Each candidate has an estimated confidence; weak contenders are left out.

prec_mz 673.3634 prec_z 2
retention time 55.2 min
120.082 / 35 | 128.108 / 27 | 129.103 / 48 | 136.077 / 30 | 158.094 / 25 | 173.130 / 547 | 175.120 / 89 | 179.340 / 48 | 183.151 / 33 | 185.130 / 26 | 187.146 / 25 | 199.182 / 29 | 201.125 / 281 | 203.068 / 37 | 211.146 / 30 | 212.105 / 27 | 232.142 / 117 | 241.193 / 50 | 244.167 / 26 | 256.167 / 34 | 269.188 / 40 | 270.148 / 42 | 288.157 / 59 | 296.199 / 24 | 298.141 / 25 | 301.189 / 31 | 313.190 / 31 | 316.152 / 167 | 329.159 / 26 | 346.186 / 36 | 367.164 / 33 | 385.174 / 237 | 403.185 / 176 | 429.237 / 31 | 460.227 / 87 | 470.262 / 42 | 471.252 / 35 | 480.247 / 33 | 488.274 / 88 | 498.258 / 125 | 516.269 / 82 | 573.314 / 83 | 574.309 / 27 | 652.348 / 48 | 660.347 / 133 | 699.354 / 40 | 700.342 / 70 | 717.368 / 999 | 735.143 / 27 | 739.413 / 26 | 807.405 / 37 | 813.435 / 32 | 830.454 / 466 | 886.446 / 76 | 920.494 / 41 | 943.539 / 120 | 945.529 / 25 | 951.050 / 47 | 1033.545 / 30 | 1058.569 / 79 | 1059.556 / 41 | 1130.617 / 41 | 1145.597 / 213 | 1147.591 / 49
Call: SISDLIGSLNNGR 0.99
Molecular formula: C55H96N18O21
Error: +9.3 ppm
Bonds covered: 11 of 12
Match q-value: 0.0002
Protein match: DNA repair endonuclease XPF (ERCC4, Q92889)
Precursor neutral mass: 1344.712 Da
Residues the ladder does not order: S1-I2
Assignments:
* 175.12 = y1
* 232.14 = y2
* 346.19 = y3
* 460.23 = y4
* 573.31 = y5
* 660.35 = y6
* 717.37 = y7
* 830.45 = y8
* 943.54 = y9
* 1058.57 = y10
* 1145.60 = y11
* 201.13 = b2
* 288.16 = b3
* 403.19 = b4
* 516.27 = b5
* 158.09 = y1-NH3
* 329.16 = y3-NH3
* 699.35 = y7-H2O
* 700.34 = y7-NH3
* 813.44 = y8-NH3
* 270.15 = b3-H2O
* 385.17 = b4-H2O
* 498.26 = b5-H2O
* 173.13 = a2
* 488.27 = a5
* 203.07 = SD internal
* 298.14 = ISD-H2O internal
* 316.15 = ISD internal
* 429.24 = ISDL internal

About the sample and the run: Organism: Homo sapiens. Recorded for this sample: strain: HEK293T; material: cells; treatment: untreated; extract: tandem affinity purification (streptavidin and S-protein beads). Enzymatic digestion was performed using trypsin. Spectra were recorded on Q Exactive using HCD fragmentation.